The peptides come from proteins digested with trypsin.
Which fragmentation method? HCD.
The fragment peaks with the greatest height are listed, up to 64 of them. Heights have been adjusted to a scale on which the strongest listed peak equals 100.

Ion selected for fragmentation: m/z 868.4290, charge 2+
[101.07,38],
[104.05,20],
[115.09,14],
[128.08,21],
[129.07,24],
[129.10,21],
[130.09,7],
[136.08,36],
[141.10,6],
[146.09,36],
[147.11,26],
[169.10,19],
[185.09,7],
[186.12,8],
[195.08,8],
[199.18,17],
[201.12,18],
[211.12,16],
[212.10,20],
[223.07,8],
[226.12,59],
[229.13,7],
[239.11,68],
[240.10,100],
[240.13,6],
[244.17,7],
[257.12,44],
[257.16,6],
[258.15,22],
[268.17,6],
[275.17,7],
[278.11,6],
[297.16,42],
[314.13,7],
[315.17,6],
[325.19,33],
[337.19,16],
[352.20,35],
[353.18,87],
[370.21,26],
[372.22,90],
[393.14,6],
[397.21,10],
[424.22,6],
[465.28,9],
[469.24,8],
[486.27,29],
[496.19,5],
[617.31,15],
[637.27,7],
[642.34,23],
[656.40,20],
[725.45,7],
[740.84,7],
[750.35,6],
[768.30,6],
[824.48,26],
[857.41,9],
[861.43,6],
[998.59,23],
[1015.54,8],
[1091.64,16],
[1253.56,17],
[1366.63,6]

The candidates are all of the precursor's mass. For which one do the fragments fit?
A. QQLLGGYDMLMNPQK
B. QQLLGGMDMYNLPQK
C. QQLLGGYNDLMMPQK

QQLLGGYDMLMNPQK (A). Matched b and y ions stand at 9 for A, 7 for B and 7 for C.

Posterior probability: 0.99
Labelled peaks: {"101.07": "a1", "104.05": "Imm-M", "129.10": "y1-H2O", "130.09": "y1-NH3", "136.08": "Imm-Y", "147.11": "y1", "212.10": "NP internal", "226.12": "PQ internal", "229.13": "a2", "239.11": "b2-H2O", "240.10": "b2-NH3", "257.12": "b2", "257.16": "y2-H2O", "258.15": "y2-NH3", "275.17": "y2", "278.11": "GGY internal", "352.20": "b3-H2O", "353.18": "b3-NH3", "370.21": "b3", "372.22": "y3", "393.14": "GGYD internal", "465.28": "b4-H2O", "469.24": "y4-NH3", "486.27": "y4", "617.31": "y5", "857.41": "b8-H2O", "861.43": "y7", "1253.56": "y11"}